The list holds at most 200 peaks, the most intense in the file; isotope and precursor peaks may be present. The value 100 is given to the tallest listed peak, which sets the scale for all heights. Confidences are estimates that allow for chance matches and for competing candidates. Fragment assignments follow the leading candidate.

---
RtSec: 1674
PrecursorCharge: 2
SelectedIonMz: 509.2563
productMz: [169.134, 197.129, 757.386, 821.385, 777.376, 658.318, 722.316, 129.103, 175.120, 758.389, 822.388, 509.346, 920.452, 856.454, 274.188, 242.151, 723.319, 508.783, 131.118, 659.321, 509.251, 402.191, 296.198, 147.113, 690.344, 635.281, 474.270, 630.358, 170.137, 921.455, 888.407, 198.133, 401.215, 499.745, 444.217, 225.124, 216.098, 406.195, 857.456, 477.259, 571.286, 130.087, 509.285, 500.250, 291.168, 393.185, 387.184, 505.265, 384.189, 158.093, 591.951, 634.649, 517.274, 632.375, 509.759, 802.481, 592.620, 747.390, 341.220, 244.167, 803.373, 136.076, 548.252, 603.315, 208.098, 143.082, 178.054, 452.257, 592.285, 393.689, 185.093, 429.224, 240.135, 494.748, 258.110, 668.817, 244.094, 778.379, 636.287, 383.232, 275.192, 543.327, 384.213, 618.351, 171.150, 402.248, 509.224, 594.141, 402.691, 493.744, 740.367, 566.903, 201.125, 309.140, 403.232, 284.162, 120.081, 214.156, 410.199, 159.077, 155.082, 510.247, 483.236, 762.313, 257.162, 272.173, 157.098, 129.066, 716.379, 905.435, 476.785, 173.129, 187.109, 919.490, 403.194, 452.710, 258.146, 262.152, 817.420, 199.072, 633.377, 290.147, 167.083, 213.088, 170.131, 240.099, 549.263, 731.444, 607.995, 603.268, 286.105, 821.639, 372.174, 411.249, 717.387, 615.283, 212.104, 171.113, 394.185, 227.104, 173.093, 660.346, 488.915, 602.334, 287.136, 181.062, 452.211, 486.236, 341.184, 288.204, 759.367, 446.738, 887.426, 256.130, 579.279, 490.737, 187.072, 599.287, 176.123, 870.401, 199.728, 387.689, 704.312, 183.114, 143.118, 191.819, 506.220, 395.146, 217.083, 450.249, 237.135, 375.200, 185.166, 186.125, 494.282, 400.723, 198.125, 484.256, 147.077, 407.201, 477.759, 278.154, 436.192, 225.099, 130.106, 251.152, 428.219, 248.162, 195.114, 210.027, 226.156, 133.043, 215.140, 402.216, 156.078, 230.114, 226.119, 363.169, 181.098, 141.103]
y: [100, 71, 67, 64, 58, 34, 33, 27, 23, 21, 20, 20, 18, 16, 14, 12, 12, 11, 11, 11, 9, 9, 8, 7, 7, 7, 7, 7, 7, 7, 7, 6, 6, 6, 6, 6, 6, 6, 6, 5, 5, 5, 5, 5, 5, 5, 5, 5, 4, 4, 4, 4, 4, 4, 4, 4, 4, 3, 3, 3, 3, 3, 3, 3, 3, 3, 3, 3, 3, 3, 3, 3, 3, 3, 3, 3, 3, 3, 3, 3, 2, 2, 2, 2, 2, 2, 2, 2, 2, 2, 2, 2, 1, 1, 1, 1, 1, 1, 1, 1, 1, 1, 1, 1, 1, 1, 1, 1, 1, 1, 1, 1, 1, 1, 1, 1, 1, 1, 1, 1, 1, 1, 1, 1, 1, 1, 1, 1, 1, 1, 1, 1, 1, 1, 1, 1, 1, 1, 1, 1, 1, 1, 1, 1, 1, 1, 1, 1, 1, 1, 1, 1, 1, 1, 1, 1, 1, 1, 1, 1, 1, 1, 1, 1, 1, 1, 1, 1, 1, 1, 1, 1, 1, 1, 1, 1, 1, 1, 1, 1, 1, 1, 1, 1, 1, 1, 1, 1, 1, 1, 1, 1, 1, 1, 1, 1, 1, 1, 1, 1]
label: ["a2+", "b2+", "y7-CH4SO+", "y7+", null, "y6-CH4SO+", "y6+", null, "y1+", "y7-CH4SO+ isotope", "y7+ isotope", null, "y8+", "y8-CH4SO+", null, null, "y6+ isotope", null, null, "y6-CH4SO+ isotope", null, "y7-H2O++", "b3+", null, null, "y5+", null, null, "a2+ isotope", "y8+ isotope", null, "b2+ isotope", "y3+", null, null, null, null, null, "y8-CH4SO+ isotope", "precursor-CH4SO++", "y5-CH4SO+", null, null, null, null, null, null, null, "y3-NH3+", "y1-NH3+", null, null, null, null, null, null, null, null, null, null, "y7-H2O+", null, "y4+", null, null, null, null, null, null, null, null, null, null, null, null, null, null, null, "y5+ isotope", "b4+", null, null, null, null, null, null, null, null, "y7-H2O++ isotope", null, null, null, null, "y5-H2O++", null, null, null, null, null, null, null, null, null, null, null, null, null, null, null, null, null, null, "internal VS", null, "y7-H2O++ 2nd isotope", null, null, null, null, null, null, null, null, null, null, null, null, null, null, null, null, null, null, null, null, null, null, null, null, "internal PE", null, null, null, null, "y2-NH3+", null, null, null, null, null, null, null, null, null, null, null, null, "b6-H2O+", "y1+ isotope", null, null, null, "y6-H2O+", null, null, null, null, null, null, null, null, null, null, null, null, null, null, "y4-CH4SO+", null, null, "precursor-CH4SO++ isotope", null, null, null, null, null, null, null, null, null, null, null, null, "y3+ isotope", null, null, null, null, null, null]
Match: PVVSSM(ox)PER (99%)
Molecular formula: C42H72N12O15S | Theoretical neutral mass: 1016.4961 Da | Error: +1.9 ppm | Backbone bonds with an ion: 7 of 8 | Protein match: Protein SON (SON, P18583) | Location: 1770-1778 | Organism: Homo sapiens | Specificity: one end was not made by the enzyme

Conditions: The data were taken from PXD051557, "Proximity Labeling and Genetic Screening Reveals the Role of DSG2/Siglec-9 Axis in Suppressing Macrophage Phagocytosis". The sample comes from Homo sapiens. Recorded for this sample: strain: A375 melanoma cell line; material: cells; extract: streptavidin enrichment of biotinylated proteins. Cleavage enzyme: trypsin. Spectra were recorded on Q Exactive using HCD fragmentation.